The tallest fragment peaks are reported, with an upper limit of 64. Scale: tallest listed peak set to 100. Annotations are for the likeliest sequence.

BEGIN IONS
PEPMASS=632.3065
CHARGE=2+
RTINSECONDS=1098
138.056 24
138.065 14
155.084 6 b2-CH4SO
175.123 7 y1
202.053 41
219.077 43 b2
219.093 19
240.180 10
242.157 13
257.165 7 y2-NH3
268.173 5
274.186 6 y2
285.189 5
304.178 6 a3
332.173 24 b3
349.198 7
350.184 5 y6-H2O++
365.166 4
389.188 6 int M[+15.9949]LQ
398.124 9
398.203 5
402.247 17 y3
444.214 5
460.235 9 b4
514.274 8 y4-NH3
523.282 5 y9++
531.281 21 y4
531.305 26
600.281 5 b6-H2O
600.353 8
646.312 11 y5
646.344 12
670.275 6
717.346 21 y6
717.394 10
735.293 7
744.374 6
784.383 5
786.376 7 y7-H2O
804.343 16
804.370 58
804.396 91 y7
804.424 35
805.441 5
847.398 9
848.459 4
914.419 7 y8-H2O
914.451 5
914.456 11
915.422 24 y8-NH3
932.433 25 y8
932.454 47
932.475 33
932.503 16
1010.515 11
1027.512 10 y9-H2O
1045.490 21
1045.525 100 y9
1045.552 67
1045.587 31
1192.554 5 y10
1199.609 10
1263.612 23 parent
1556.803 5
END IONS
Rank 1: AM[+15.9949]LQSADEQVR
Match probability: 99%
Monoisotopic mass: 1262.5925 Da; Mass error: +4.7 ppm; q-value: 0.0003; Precursor neutral mass: 1262.598 Da

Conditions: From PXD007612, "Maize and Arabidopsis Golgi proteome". The study covers Arabidopsis thaliana and Zea mays. The proteins underwent trypsin digestion. MS instrument: TripleTOF 5600.